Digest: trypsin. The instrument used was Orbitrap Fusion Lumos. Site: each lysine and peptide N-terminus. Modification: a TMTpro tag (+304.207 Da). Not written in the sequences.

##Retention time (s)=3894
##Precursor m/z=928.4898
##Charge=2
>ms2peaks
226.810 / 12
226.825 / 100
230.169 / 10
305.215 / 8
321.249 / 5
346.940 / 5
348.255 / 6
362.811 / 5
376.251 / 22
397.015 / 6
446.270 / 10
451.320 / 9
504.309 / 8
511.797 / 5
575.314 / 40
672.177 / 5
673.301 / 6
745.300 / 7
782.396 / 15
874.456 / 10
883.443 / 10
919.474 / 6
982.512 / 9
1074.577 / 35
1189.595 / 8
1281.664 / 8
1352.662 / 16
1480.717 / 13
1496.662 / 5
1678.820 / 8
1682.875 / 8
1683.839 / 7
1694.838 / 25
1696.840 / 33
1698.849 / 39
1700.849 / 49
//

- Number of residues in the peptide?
  It has 14 residues.

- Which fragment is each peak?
  446.270 y4; 575.314 y5; 874.456 y8; 1074.577 y10; 1189.595 y11; 1352.662 y12; 1480.717 y13; 376.251 b1; 504.309 b2; 782.396 b4; 883.443 b5; 982.512 b6; 1281.664 b9; 673.301 y6-NH3; 348.255 a1; 919.474 prec-H2O^2+; 305.215 intact tag

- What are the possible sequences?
  AQYDTVLAN[+0.9840]EVTAR
How sure: 0.99

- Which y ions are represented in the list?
  y4, y5, y8, y10, y11, y12 and y13.

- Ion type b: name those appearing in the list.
  b1, b2, b4, b5, b6 and b9.

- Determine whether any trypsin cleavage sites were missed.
  Zero missed sites.